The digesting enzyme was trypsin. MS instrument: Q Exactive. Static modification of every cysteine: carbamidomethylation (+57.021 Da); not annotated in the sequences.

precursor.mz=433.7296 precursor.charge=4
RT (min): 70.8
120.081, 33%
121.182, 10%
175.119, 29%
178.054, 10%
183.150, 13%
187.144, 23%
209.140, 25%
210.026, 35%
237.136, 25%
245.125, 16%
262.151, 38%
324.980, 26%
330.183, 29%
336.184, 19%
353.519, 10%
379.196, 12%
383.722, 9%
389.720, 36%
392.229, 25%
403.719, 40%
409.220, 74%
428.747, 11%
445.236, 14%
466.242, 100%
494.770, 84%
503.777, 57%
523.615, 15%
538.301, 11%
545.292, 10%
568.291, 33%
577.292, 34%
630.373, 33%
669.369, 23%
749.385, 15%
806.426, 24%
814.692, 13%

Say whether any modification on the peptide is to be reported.
Yes, the peptide is modified: oxidation on M10.

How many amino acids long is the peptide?
Length: 15 residues.

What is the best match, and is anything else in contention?
1) VERVGQHISM[+15.9949]IGFSR | 99%

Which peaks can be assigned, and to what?
imm F at 120.081 | y1 at 175.119 | y2-NH3 at 245.125 | y2 at 262.151 | b9+++ at 336.184 | b7++ at 403.719 | y3 at 409.220 | y4 at 466.242 | b9-H2O++ at 494.770 | b9++ at 503.777 | b10-H2O++ at 568.291 | b10++ at 577.292 | b6 at 669.369 | b7 at 806.426

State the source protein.
Pyruvate dehydrogenase E1 component subunit beta (C3747_20g79, A0A2V2XA32, Trypanosoma cruzi), residues 219 to 233; the same sequence is also encoded elsewhere (other genes: 2).

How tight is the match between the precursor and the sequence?
The calculated value is m/z 433.7294, and the resulting error is +0.4 ppm.